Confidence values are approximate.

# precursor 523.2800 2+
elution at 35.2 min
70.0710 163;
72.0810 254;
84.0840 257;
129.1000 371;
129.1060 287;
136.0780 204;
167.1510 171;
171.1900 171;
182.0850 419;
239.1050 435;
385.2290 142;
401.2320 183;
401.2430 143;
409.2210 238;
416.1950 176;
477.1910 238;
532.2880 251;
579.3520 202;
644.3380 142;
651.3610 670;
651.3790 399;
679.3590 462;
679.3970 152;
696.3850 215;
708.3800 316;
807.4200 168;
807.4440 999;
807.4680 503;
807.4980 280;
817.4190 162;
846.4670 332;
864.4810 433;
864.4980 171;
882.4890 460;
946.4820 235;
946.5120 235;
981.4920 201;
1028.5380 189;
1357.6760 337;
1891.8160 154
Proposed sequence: VERFFKGY
Confidence in the match: 99%
Lower-ranked matches: none found
Modifications: none
Chemical formula: C51H72N12O12
Theoretical neutral mass: 1044.5393 Da
Precursor error: +5.9 ppm
Explained intensity: 39%
Cleavages seen: 6 of 7
Observed mass: 1044.545 Da
Stretches of unproven order: R3-F4
Explained peaks:
| m/z | ion |
|---|---|
| 239.1050 | y2 |
| 409.2210 | y6 2+ |
| 946.4820 | y7 |
| 532.2880 | b4 |
| 679.3590 | b5 |
| 807.4440 | b6 |
| 864.4810 | b7 |
| 846.4670 | b7-H2O |
| 651.3610 | a5 |
| 72.0810 | immonium V |
| 136.0780 | immonium Y |

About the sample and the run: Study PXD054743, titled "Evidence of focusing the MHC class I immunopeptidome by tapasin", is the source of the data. The sample comes from Homo sapiens. Sample conditions: strain: LCL 721.220; material: B-lymphoblast cell line; genotype: HLA-B*44:02 with tapasin; extract: MHC class I immunoaffinity purified peptides, acid eluted; fraction: 7. Note that the peptides were measured with no protease digestion. Instrument | TripleTOF 5600.